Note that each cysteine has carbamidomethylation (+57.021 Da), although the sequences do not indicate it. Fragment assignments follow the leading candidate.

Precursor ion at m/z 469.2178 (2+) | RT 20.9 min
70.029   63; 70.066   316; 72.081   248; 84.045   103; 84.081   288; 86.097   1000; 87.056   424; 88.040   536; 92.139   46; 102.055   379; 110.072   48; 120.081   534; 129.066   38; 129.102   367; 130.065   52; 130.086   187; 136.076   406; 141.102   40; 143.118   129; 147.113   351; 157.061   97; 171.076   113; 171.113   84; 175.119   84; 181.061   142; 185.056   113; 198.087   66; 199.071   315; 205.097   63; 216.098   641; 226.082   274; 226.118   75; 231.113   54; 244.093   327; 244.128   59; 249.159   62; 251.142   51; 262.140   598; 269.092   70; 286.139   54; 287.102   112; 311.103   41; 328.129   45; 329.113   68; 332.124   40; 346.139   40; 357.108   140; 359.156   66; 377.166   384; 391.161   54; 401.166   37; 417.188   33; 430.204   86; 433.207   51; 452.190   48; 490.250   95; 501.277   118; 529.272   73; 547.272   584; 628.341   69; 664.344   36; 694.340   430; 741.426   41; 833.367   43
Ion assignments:
y1	147.113
y2	262.140
y3	377.166
y4	490.250
y5	547.272
y6	694.340
b2	244.093
b3	391.161
y1-H2O	129.102
y1-NH3	130.086
y2-H2O	244.128
y3-H2O	359.156
b2-H2O	226.082
a1	87.056
a2	216.098
internal GI-CO	143.118
internal GI	171.113
internal FG	205.097
internal GID	286.139
internal GIDD	401.166
internal FGID	433.207
immonium E-H2O	84.045
immonium K-NH3	84.081
immonium L/I	86.097
immonium D	88.040
immonium E	102.055
immonium F	120.081
Rank 1: NEFGIDDK
Confidence: confident
Molecular formula: C40H60N10O16
Calculated monoisotopic mass: 936.4189 Da
Mass error: +2.3 ppm
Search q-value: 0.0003
Protein match: Aluminum resistance family protein (Cthe_0794, A3DDK0)
Position in protein: 11-18
Species: Acetivibrio thermocellus
Neutral mass: 936.421 Da
Order not shown by the fragments: N1-E2

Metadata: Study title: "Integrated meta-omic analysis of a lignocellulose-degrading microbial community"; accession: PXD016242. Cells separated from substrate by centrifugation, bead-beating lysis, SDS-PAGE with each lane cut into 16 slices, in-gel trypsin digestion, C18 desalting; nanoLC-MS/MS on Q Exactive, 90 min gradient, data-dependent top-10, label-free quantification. Sample conditions: organism: SEM1b microbial consortium (Ruminiclostridium thermocellum, Coprothermobacter proteolyticus, Methanothermobacter thermautotrophicus and others); material: cells from culture; medium: spruce cellulose medium; time: 23 h. Cleavage enzyme: trypsin. The peptide ions were fragmented by HCD; the mass spectrometer was Q Exactive.